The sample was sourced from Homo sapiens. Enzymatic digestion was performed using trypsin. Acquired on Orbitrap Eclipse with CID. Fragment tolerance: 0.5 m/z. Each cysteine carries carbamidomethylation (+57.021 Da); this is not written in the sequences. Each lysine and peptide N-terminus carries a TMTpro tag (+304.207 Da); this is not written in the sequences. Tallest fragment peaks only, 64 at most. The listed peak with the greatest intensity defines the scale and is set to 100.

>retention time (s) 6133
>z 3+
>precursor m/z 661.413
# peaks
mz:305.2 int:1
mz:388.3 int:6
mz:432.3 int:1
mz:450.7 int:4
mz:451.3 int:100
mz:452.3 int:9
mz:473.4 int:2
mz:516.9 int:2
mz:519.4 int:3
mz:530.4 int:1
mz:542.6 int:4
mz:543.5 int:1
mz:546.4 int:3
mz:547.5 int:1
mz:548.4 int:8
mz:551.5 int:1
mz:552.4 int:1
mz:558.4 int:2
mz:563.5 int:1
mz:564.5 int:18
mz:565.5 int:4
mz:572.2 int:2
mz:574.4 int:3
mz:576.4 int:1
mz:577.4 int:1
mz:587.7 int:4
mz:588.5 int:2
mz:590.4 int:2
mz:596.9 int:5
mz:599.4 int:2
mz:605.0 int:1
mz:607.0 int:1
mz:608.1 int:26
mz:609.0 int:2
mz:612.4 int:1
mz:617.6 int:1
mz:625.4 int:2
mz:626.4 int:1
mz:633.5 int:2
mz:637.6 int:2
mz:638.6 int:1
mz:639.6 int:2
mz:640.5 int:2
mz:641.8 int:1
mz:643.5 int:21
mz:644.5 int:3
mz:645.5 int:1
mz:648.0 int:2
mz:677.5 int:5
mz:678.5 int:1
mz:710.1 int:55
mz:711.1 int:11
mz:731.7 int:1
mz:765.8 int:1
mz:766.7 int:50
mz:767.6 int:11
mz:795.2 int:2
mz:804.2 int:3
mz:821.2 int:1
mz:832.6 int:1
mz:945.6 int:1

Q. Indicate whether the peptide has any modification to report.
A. No reportable modification.

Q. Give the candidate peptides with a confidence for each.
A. LATLELSCLLLK 99%

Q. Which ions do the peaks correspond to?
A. 451.3 [y1], 452.3 [y1 iso1], 519.4 [y6 2+], 546.4 [y2-H2O], 547.5 [y2-H2O iso1], 564.5 [y2], 565.5 [y2 iso1], 590.4 [b3], 596.9 [b8 2+], 677.5 [y3], 678.5 [y3 iso1], 710.1 [b10 2+], 766.7 [b11 2+]

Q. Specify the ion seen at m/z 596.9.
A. The annotation at m/z 596.9 is b8 2+, which stands for the first 8 residues (LATLELSC), charge 2+.